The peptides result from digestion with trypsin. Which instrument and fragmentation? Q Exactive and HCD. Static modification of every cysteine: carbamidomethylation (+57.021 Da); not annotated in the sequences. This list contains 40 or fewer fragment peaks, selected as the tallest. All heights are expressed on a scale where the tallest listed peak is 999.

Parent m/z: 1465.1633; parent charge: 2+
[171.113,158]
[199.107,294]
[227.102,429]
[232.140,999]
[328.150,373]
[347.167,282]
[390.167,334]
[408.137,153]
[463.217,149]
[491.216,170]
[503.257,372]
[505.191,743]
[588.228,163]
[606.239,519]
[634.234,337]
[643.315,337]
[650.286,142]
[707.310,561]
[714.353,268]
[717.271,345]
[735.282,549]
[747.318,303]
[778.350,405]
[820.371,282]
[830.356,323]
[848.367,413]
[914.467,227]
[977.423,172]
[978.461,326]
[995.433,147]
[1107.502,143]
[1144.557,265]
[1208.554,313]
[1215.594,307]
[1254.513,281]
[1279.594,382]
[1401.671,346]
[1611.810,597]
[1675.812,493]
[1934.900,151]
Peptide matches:
#1 TPEYDELFSGDPIWATESLAGM[Oxidation]GVDGR	almost certain, 99%
Mods: oxidation on M22
Elemental formula: C128H189N31O46S
Error: -0.1 ppm
Matched intensity: 100%
Bonds covered: 18 of 26
Neutral mass: 2928.312 Da
Residues whose order the peaks leave open: T1-P2, S9-D11, P12-W14, S18-L19, G23-V24, G26-R27
Peak labels: y2 (232.140), y3 (347.167), y5 (503.257), y6 (650.286), y7 (707.310), y8 (778.350), y10 (978.461), y11 (1107.502), y12 (1208.554), y13 (1279.594), y16 (1675.812), y19 (1934.900), b2 (199.107), b3 (328.150), b4 (491.216), b5 (606.239), b6 (735.282), b7 (848.367), b8 (995.433), b11 (1254.513), y7-64 (643.315), y8-64 (714.353), y10-64 (914.467), y12-64 (1144.557), y13-64 (1215.594), y14-64 (1401.671), y16-64 (1611.810), b5-18 (588.228), b6-18 (717.271), b7-18 (830.356), b8-18 (977.423), a2 (171.113), a4 (463.217), a7 (820.371), int. PE (227.102), int. PEY (390.167), int. EYD (408.137), int. PEYD (505.191), int. PEYDE (634.234), int. PEYDEL (747.318)